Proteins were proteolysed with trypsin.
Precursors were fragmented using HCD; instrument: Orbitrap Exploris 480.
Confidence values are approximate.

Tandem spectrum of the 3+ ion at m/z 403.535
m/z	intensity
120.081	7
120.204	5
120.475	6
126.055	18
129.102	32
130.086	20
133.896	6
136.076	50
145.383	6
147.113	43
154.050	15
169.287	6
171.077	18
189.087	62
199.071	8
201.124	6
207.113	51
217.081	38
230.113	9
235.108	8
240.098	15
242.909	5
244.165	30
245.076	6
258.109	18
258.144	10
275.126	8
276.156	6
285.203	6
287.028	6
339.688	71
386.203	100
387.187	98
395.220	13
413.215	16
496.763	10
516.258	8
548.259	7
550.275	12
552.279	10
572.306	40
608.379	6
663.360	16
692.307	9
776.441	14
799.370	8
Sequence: SESEILHHEK
Confidence: 0.99
Modifications: none; Molecular formula: C51H81N15O19; Matched intensity: 36%; Cleavages seen: 7 of 9; Observed mass: 1207.583 Da; Termini: one end was not made by the enzyme
Assignments: 129.10: y1-H2O, 130.09: y1-NH3, 147.11: y1, 189.09: a2, 199.07: b2-H2O, 207.11: y3^2+, 217.08: b2, 258.14: y2-H2O, 276.16: y2, 413.22: y3, 496.76: y8^2+, 550.28: y4, 552.28: y9-H2O^2+, 663.36: y5, 776.44: y6